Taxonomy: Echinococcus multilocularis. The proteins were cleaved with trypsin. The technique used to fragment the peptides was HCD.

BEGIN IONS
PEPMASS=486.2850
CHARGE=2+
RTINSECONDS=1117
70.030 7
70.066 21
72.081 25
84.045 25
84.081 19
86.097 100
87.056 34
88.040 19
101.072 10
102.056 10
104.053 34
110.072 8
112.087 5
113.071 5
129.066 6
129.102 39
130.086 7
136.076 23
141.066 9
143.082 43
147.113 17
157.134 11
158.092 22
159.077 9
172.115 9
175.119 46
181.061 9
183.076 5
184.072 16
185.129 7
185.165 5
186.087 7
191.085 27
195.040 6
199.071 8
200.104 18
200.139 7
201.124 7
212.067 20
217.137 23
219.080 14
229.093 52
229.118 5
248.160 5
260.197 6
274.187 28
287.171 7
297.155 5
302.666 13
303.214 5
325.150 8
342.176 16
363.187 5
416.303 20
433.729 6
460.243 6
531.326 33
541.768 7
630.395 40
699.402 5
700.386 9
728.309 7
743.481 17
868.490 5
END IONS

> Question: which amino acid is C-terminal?
R = arginine.

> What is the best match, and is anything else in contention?
NNLVDIKR
Estimated probability: 99%

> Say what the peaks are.
immonium V (72.081), immonium K-NH3 (84.081), immonium L/I (86.097), a1 (87.056), immonium D (88.040), immonium R-NH3 (112.087), y1-NH3 (158.092), y1 (175.119), int. DI-CO (201.124), b2-NH3 (212.067), b2 (229.093), int. DI (229.118), y2 (303.214), b3-NH3 (325.150), b3 (342.176), y3 (416.303), y4 (531.326), y5 (630.395), y6 (743.481)